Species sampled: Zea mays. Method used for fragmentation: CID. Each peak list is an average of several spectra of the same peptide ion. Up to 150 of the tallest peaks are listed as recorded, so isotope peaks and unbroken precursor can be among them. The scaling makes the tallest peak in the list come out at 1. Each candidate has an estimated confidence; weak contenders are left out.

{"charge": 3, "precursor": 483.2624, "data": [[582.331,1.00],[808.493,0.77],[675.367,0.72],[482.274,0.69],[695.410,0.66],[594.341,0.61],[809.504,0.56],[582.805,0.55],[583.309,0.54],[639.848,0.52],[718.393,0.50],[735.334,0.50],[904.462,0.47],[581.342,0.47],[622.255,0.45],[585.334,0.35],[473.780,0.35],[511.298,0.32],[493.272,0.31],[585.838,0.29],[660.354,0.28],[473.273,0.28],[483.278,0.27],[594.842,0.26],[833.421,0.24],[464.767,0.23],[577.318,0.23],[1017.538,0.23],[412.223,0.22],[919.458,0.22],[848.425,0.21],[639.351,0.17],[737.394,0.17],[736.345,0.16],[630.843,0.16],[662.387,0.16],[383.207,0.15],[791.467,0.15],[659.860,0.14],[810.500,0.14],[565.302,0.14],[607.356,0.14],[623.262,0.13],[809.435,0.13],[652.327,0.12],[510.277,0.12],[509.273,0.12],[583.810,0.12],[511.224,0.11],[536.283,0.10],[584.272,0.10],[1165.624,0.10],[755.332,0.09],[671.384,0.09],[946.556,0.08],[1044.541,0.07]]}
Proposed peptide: EMEIHLIAVHQK (prob. 0.99)
Calculated monoisotopic mass: 1446.7653 Da
Matched intensity: 50%
Cleavages seen: 8 of 11
Order not fixed by the main ion series: E3-I4, H10-K12
Marked peaks:
| m/z | ion |
|---|---|
| 412.223 | y3 |
| 511.298 | y4 |
| 582.331 | y5 |
| 695.410 | y6 |
| 808.493 | y7 |
| 473.273 | y8++ |
| 594.341 | y10++ |
| 659.860 | y11++ |
| 565.302 | y5-NH3 |
| 791.467 | y7-NH3 |
| 464.767 | y8-NH3++ |
| 585.334 | y10-H2O++ |
| 622.255 | b5-H2O |
| 735.334 | b6-H2O |
| 848.425 | b7-H2O |
| 919.458 | b8-H2O |
| 493.272 | EIHL internal |
| 511.224 | MEIH internal |
| 585.838 | y10-H2O++ isotope |
| 594.842 | y10++ isotope |
| 623.262 | b5-H2O isotope |
| 736.345 | b6-H2O isotope |
| 809.504 | y7 isotope |
| 810.500 | y7 2nd isotope |